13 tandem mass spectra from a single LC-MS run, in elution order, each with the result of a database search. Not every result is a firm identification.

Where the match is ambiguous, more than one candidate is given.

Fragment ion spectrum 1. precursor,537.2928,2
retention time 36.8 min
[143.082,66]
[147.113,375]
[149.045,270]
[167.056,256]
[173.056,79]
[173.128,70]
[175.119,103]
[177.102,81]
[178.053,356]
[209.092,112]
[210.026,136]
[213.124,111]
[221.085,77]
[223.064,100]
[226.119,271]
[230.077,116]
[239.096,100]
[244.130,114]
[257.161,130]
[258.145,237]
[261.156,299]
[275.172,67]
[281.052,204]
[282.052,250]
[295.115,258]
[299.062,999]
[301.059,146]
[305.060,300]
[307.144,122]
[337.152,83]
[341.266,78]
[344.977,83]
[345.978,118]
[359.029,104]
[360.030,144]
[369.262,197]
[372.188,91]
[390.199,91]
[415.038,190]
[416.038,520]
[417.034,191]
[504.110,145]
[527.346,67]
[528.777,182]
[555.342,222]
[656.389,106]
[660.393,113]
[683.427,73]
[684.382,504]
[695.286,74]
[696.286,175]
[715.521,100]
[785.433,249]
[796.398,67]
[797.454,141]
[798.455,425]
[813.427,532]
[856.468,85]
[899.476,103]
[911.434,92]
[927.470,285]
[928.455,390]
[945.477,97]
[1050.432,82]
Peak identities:
m/z 147.113: y1 +K
m/z 261.156: y2 +N
m/z 390.199: y3 +E
m/z 369.262: b3 +RLV
m/z 555.342: b4 +W
m/z 684.382: b5 +E
m/z 813.427: b6 +E
m/z 927.470: b7 +N
m/z 244.130: y2-NH3
m/z 372.188: y3-H2O
m/z 796.398: b6-NH3
m/z 341.266: a3
m/z 527.346: a4
m/z 656.389: a5
m/z 785.433: a6
m/z 899.476: a7
m/z 528.777: precursor-NH3++
Candidates, best first:
#1 RLVWEENK (0.80)
Observed mass: 1072.571 Da

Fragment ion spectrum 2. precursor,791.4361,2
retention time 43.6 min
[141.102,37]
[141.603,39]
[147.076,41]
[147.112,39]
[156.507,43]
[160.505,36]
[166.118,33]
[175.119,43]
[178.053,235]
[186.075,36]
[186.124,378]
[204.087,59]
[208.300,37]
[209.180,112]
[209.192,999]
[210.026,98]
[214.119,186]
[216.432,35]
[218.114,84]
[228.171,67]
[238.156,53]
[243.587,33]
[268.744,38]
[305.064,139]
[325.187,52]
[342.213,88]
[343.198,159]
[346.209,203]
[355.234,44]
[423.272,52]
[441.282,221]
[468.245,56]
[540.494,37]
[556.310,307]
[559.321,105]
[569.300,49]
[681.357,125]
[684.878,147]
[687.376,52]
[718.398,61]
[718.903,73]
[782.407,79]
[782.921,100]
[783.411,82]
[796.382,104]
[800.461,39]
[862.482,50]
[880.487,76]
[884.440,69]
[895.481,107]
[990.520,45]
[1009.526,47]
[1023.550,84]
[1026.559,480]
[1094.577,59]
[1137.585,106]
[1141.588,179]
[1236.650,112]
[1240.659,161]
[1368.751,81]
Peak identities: no assignments
Candidates, best first: no reliable match
Observed mass: 1580.858 Da

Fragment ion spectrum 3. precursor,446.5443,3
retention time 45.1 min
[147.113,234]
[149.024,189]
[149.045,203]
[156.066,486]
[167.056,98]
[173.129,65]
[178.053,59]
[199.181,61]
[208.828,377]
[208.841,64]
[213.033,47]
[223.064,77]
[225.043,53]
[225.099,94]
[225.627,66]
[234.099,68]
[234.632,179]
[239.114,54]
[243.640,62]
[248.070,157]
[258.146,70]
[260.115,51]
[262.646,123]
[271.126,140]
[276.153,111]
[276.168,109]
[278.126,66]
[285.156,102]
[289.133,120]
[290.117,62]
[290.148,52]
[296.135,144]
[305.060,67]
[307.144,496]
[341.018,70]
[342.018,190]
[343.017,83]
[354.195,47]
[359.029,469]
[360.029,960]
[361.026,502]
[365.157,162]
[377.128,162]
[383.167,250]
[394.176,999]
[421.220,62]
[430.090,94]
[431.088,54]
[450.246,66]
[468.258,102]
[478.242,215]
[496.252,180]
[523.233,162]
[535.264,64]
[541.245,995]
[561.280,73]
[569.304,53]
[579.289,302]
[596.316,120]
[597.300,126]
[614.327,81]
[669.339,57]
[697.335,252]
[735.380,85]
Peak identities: no assignments
Candidates, best first: no peptide assigned
Observed mass: 1336.611 Da

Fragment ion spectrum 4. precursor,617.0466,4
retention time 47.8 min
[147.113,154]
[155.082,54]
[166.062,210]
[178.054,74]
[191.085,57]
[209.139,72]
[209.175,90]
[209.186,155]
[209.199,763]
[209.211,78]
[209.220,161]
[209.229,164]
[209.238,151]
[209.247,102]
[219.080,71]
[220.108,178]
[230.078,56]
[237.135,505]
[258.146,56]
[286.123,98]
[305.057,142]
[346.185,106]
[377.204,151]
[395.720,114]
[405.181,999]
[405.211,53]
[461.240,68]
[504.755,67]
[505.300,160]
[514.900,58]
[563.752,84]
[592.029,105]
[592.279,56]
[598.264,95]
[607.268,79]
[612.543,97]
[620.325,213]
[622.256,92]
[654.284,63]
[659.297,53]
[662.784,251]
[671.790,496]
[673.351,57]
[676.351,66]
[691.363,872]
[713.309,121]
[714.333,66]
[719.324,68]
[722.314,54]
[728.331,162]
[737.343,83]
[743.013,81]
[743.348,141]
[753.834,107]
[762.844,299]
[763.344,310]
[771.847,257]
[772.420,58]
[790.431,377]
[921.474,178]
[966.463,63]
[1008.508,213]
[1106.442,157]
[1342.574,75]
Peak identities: no assignments
Candidates, best first: none found
Observed mass: 2464.157 Da

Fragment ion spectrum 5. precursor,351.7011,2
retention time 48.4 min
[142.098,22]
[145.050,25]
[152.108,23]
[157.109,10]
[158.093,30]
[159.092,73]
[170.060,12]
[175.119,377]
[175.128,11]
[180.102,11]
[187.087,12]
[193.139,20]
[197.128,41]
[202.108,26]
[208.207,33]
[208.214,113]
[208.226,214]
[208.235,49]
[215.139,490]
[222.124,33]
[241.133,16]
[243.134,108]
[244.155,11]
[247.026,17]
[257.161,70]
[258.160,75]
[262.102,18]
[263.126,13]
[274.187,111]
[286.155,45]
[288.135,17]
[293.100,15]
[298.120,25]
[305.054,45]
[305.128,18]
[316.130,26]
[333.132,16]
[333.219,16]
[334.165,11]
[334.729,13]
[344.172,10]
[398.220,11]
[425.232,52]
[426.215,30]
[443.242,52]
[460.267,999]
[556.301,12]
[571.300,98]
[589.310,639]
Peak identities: no assignments
Candidates, best first: unknown
Observed mass: 701.388 Da

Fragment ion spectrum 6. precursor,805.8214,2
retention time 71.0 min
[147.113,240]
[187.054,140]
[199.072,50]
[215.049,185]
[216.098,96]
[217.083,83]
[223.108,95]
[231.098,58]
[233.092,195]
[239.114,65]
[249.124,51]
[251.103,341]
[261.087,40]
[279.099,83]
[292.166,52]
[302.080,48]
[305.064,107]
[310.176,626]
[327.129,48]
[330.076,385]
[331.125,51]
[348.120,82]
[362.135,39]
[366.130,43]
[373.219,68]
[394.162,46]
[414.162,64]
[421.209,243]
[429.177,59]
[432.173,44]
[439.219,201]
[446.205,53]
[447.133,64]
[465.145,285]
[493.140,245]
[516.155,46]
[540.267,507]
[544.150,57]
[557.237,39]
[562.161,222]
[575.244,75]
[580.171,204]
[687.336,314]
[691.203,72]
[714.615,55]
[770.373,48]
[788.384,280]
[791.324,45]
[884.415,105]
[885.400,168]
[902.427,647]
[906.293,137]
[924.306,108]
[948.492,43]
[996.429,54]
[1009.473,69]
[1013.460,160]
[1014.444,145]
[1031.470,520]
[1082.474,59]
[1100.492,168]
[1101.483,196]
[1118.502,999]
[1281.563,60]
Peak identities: no assignments
Candidates, best first: no confident match
Observed mass: 1609.628 Da

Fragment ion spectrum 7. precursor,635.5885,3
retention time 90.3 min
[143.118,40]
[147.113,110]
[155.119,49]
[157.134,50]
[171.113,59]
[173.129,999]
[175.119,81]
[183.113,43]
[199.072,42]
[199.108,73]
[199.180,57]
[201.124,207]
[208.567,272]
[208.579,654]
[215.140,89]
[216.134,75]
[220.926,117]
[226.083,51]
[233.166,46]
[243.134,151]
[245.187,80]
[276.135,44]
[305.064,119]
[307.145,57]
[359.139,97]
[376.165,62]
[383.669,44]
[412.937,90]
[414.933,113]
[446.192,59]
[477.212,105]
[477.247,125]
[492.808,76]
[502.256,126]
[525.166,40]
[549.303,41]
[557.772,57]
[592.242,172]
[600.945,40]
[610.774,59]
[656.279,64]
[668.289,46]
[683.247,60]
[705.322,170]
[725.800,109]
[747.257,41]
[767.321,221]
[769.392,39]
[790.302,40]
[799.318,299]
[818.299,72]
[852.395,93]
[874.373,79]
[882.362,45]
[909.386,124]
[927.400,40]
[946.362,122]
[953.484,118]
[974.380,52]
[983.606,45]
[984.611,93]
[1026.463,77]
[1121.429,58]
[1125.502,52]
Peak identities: no assignments
Candidates, best first: no reliable match
Observed mass: 1903.744 Da

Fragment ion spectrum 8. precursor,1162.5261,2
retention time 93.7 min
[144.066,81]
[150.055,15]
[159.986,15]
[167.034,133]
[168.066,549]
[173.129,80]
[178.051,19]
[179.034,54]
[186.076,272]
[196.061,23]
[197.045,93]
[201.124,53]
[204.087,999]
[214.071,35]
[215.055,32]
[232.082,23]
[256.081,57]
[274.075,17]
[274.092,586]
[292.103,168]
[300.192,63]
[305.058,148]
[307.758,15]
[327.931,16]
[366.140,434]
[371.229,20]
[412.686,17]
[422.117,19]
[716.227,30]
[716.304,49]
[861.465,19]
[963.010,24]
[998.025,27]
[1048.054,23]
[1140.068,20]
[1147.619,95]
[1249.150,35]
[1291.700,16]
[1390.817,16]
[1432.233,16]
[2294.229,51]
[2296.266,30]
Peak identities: no assignments
Candidates, best first: no peptide assigned
Observed mass: 2323.038 Da

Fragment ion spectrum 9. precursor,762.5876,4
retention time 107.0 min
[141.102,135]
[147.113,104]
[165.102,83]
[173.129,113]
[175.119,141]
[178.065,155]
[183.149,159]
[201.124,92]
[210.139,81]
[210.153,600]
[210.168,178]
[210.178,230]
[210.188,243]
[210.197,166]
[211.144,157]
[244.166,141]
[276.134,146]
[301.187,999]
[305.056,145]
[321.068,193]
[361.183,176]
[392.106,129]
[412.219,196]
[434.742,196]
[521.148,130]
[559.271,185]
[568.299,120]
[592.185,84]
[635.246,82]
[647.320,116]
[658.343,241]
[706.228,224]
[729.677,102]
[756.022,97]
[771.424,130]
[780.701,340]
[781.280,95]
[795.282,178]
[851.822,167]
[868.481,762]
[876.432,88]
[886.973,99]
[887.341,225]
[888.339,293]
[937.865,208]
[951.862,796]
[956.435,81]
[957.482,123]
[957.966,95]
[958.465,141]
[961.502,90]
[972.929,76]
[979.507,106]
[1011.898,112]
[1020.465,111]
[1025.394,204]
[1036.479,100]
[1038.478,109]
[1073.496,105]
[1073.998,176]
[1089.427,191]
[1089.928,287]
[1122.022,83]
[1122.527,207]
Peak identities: no assignments
Candidates, best first: not identified
Observed mass: 3046.321 Da

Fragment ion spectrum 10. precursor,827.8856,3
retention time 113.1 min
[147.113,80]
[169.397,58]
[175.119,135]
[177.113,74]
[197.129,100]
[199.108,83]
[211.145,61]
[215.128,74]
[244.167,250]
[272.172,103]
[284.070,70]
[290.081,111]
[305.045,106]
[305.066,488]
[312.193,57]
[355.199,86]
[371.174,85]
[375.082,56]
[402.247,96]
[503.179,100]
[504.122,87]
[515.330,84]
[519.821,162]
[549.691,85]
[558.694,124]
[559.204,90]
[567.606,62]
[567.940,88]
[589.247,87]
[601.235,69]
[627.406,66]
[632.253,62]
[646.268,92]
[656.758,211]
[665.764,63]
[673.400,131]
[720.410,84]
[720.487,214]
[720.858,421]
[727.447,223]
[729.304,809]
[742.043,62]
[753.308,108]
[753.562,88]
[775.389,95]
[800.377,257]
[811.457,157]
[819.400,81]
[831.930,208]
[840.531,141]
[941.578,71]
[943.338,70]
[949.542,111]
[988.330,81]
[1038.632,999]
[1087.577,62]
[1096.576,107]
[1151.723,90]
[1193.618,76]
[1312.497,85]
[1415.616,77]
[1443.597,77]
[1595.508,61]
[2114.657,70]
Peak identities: no assignments
Candidates, best first: none found
Observed mass: 2480.635 Da

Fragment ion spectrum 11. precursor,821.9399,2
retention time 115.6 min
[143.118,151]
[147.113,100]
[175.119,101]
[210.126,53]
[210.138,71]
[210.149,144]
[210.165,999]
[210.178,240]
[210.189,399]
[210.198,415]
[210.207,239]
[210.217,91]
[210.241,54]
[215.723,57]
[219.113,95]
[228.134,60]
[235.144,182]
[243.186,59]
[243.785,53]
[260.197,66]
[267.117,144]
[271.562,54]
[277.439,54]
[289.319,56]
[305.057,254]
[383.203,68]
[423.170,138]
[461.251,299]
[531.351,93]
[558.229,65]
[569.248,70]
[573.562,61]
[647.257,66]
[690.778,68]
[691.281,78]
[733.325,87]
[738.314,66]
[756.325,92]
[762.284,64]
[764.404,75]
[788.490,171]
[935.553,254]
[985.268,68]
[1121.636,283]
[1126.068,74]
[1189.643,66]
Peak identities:
m/z 147.113: y1 +K
m/z 260.197: y2 +L
m/z 531.351: y5 +TGL
m/z 788.490: y8 +SGL
m/z 935.553: y9 +F
m/z 1121.636: y10 +W
m/z 423.170: b3 +YMQ
m/z 267.117: a2
Candidates, best first:
#1 YMQVWFSGLTGLLK (0.95)
PTMs: none
Precursor error: +3.9 ppm
Observed mass: 1641.865 Da

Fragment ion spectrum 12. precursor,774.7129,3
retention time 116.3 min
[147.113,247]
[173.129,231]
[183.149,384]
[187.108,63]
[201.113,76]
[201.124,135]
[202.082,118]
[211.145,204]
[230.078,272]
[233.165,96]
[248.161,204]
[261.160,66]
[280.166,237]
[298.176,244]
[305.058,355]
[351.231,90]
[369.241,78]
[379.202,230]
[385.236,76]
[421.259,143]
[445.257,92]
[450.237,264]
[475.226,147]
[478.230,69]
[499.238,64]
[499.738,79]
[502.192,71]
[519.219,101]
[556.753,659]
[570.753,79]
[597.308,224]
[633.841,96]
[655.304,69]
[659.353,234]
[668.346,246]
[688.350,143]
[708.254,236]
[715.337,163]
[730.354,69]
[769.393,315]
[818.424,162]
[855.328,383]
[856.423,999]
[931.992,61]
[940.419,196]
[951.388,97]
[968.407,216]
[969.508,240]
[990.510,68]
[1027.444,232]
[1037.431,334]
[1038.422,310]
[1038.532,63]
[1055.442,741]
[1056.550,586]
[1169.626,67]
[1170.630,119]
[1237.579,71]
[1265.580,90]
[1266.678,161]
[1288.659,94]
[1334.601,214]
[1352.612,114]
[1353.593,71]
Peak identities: no assignments
Candidates, best first: no confident match
Observed mass: 2321.117 Da

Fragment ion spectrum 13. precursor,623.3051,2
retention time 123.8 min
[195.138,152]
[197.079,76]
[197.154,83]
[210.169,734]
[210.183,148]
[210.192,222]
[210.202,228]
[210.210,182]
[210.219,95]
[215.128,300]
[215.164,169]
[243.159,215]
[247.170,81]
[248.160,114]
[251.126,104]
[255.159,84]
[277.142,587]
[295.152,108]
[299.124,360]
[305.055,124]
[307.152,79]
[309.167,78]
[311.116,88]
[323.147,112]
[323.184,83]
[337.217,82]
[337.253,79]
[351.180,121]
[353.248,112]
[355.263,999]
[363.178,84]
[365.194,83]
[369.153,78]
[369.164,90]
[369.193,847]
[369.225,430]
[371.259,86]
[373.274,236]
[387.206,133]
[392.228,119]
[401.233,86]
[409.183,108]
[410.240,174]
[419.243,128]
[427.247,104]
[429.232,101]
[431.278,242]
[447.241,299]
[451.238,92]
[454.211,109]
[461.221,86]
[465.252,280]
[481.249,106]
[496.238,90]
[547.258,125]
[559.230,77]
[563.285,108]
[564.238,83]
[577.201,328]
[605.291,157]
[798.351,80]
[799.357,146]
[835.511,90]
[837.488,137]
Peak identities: no assignments
Candidates, best first: unassigned
Observed mass: 1244.596 Da

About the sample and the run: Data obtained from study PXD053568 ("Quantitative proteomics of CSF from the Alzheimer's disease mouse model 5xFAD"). Species: Mus musculus. The study tests how amyloid pathology in the 5xFAD Alzheimer's disease mouse model changes the cerebrospinal fluid proteome, using an improved CSF collection method. CSF from 7-month-old 5xFAD mice and wild-type littermates (n = 5 each) was analysed by label-free LC-MS/MS with both data-dependent and data-independent acquisition. Sample conditions: material: cerebrospinal fluid. The peptides result from digestion with trypsin. MS/MS on Q Exactive HF, fragmentation by HCD.